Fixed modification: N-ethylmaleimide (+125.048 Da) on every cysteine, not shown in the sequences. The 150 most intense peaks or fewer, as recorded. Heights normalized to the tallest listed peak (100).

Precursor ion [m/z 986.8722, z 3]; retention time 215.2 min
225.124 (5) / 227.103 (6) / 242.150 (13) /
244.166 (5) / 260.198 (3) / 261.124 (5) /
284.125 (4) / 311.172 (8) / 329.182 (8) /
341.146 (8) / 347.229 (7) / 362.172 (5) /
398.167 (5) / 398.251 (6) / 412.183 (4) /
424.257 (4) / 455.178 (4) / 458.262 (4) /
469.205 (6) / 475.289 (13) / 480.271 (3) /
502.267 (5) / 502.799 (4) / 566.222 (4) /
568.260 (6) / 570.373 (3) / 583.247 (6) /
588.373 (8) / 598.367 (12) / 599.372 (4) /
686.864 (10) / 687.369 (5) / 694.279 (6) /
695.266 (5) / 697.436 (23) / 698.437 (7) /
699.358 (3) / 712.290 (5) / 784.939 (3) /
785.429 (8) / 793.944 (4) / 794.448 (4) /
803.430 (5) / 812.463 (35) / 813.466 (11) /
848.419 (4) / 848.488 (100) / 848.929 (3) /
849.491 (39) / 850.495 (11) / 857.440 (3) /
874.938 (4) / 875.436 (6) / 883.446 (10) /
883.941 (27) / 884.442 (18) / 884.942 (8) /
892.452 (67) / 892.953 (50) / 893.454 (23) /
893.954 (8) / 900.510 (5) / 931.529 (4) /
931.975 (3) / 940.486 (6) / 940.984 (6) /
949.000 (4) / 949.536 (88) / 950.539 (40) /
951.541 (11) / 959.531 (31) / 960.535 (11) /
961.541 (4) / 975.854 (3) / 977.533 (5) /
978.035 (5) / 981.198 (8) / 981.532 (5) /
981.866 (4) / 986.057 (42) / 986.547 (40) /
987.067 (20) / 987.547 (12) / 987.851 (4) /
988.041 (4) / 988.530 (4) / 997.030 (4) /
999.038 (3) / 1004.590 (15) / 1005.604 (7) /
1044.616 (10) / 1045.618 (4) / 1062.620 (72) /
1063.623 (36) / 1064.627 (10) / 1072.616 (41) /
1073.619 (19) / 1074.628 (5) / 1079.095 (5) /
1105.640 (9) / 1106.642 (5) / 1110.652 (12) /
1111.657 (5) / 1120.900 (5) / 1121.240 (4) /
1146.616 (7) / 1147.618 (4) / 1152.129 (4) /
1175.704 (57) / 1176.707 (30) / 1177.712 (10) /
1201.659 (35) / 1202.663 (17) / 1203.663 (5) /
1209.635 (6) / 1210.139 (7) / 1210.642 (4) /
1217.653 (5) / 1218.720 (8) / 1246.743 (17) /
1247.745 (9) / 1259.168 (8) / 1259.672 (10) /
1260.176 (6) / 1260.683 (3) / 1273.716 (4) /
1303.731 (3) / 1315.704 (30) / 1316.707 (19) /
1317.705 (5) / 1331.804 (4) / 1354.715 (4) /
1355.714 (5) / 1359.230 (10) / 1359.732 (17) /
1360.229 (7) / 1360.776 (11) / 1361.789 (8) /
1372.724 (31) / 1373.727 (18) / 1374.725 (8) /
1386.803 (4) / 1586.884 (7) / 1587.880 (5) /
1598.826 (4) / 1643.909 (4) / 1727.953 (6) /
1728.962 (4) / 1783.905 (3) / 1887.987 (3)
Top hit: RIQSIVDFIENGPENALLTPYIQSLK
Match probability: 99%
Elemental formula: C134H216N34O41
Calculated monoisotopic mass: 2957.5862 Da
Mass error: +2.9 ppm
Share of listed intensity explained: 76%
Cleavages seen: 19 of 25
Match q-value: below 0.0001
Source protein: Eukaryotic translation initiation factor 3 subunit A (eIF3a, Q9VN25)
Residues: 410-435
Observed mass: 2957.595 Da
Stretches of unproven order: R1-Q3, S4-I5, P13-E14, P20-Y21, L25-K26
Peak annotations: internal PE = 227.103, internal IQ = 242.150, y2 = 260.198, internal PY = 261.124, internal GPE = 284.125, internal IQS-H2O = 311.172, internal IQS = 329.182, internal PEN = 341.146, y3 = 347.229, internal VDF = 362.172, internal ENGP = 398.167, b3 = 398.251, internal PENA = 412.183, y4-NH3 = 458.262, y4 = 475.289, b8++ = 480.271, internal PYIQ = 502.267, a5 = 570.373, y5 = 588.373, b5 = 598.367, b5 M+1 = 599.372, b12++ = 686.864, b12++ M+1 = 687.369, b6 = 697.436, b6 M+1 = 698.437, y14-H2O++ = 784.939, y14-NH3++ = 785.429, y14++ = 793.944, y14++ M+1 = 794.448, b7 = 812.463, b7 M+1 = 813.466, b15-NH3++ = 848.419, y7 = 848.488, y7 M+1 = 849.491, y7 M+2 = 850.495, b16-H2O++ = 883.446, b16-NH3++ = 883.941, b16-NH3++ M+1 = 884.442, b16-NH3++ M+2 = 884.942, b16++ = 892.452, b16++ M+1 = 892.953, b16++ M+2 = 893.454, b16++ M+3 = 893.954, y8-H2O = 931.529, b17-NH3++ = 940.486, b17-NH3++ M+1 = 940.984, b17++ = 949.000, y8 = 949.536, y8 M+1 = 950.539, y8 M+2 = 951.541, b8 = 959.531, b8 M+1 = 960.535, b8 M+2 = 961.541, parent-NH3+++ = 981.198, parent-NH3+++ M+1 = 981.532, parent-NH3+++ M+2 = 981.866, b18-NH3++ = 997.030, y9-H2O = 1044.616, y9-H2O M+1 = 1045.618, y9 = 1062.620, y9 M+1 = 1063.623, y9 M+2 = 1064.627, b9 = 1072.616, b9 M+1 = 1073.619, b9 M+2 = 1074.628, y10 = 1175.704, y10 M+1 = 1176.707, y10 M+2 = 1177.712, b10 = 1201.659, b10 M+1 = 1202.663, b10 M+2 = 1203.663, y11 = 1246.743, y11 M+1 = 1247.745, b11 = 1315.704, b11 M+1 = 1316.707, b11 M+2 = 1317.705, b12-H2O = 1354.715, b12-H2O M+1 = 1355.714, y12 = 1360.776, y12 M+1 = 1361.789, b12 = 1372.724, b12 M+1 = 1373.727, b12 M+2 = 1374.725, y14 = 1586.884, y14 M+1 = 1587.880, b14 = 1598.826, y15 = 1643.909, b16 = 1783.905

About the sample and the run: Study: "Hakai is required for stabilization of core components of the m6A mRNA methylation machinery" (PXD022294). The biological source of the sample is Drosophila melanogaster. Conditions of this sample: strain: S2R+; material: cells; genotype: control knockdown (lacZ dsRNA). Protein cleavage by trypsin. These are HCD spectra acquired on Q Exactive Plus.